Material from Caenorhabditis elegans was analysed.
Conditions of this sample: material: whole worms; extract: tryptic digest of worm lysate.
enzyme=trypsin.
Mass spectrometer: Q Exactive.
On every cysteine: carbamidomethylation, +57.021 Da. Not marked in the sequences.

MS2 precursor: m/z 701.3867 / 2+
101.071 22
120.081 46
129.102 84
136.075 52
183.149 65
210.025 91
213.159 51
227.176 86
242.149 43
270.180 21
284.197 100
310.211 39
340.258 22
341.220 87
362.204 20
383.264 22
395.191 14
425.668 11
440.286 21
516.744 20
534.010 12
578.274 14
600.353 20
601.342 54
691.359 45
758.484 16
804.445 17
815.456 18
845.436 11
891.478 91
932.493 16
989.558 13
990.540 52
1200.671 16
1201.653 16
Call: NSPLVSILSETNK (99%)
Mods: none | Formula: C60H104N16O22 | Monoisotopic mass: 1400.7511 Da | Precursor mass error: +5.5 ppm | Explained intensity: 30% | Cleavages seen: 7 of 12 | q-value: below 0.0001 | Source protein: Adenylosuccinate lyase (adsl-1, Q21774) | Residues: 18-30
Interpreted peaks:
  129.102 y1-H2O
  310.211 internal PLV
  362.204 y3
  395.191 b4-NH3
  578.274 y5
  691.359 y6
  804.445 y7
  891.478 y8
  990.540 y9
  1200.671 y11